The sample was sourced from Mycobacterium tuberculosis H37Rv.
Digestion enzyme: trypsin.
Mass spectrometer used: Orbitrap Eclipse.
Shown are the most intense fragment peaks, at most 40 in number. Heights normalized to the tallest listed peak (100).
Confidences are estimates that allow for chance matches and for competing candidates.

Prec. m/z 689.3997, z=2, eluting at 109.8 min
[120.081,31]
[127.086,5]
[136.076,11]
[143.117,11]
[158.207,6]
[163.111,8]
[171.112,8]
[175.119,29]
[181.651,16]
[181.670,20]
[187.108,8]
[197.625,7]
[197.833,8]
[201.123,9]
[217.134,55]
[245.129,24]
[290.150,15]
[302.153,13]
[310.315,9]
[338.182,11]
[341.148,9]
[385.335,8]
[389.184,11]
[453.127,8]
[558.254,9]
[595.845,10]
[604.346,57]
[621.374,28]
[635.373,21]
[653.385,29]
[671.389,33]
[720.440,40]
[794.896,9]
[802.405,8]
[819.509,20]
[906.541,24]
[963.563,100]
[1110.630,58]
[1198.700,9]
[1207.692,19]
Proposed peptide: GIPFGSVVTFVVR (confidence 99%)
Elemental formula: C66H104N16O16 | Share of listed intensity explained: 67% | Bonds covered: 8 of 12 | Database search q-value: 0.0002 | Protein match: Probable sulfate-binding lipoprotein SubI (subI, P71744) | Location: 139-151 | Precursor neutral mass: 1376.785 Da
Interpreted peaks:
120.081  imm(F)
143.117  a(2)
171.112  b(2)
175.119  y(1)
187.108  int(SV)
201.123  int(VT)
217.134  int(PF-CO)
245.129  int(PF)
302.153  int(PFG)
389.184  int(PFGS)
604.346  y(11)²⁺
621.374  y(5)
720.440  y(6)
819.509  y(7)
906.541  y(8)
963.563  y(9)
1110.630  y(10)
1207.692  y(11)